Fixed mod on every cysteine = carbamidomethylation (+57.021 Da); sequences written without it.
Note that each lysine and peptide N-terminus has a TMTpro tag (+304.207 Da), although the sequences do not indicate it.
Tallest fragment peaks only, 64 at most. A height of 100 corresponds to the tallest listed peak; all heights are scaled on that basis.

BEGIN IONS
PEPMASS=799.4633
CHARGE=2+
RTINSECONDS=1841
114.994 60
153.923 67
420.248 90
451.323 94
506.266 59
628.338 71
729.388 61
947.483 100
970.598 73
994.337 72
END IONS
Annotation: {"b1": 420.248, "y1": 451.323, "b3": 628.338, "b4": 729.388, "b6": 947.483, "y6": 970.598}
Proposed peptide: DAHTFALSK, 0.98
Modified residues: only the fixed ones | Formula: C60[13C]14H118N14[15N]4O20 | Calculated mass: 1596.9121 Da | Error: -0.0 ppm | Intensity explained: 66% | Cleavages seen: 5 of 8 | Taxon: Mus musculus | Order taken from the database: A2-H3, F5-A6, L7-S8

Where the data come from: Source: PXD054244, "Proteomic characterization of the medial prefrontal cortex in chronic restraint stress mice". The sample analysed here came from Mus musculus. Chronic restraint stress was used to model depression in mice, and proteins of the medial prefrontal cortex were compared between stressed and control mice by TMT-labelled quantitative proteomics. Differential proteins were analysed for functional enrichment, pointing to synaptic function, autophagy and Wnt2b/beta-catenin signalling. Sample details: material: medial prefrontal cortex. Protease used: trypsin. Acquisition was done on Orbitrap Fusion Lumos.